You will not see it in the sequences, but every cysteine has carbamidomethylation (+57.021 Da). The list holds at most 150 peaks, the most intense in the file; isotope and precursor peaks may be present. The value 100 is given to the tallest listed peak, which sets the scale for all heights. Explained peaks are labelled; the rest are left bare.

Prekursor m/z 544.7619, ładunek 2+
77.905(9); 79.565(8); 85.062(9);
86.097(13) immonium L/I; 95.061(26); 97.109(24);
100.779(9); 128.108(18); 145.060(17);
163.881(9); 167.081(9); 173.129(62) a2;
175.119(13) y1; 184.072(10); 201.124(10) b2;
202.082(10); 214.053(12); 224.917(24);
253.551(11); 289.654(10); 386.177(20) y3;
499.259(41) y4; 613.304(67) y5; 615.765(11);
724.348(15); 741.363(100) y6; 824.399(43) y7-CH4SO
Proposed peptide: VTM(+15.99)QNLND(-18.01)R, 0.90
PTMs: oxidation on M3 and dehydration on D8 | Mass error: +1.1 ppm | Share of listed intensity explained: 60% | Bond coverage: 6 of 8 | Measured neutral mass: 1087.509 Da | Order taken from the database: V1-T2, N7-D8

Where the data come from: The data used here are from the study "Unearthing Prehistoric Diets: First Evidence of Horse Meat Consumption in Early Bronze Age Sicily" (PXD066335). The origin of the sample is Homo sapiens. Sherd interior scraped and powdered; sequential acidic (SDS/TFA) and alkaline reducing (SDS/Tris/DTT) extraction at 95 °C, pooled, 2-D clean-up kit, DTT reduction, iodoacetamide alkylation, trypsin digestion; LC-MS/MS on Q Exactive Plus. Recorded for this sample: material: pottery residue (ceramic sherd powder); setting: archaeological site, Early Bronze Age ritual enclosure; time: Early Bronze Age (third millennium BCE); extract: sequential acidic and alkaline SDS extraction, pooled. The proteins were cleaved with trypsin. These spectra were measured on Q Exactive Plus. Fragment m/z values are singly charged equivalents where a charge could be assigned, and as recorded otherwise.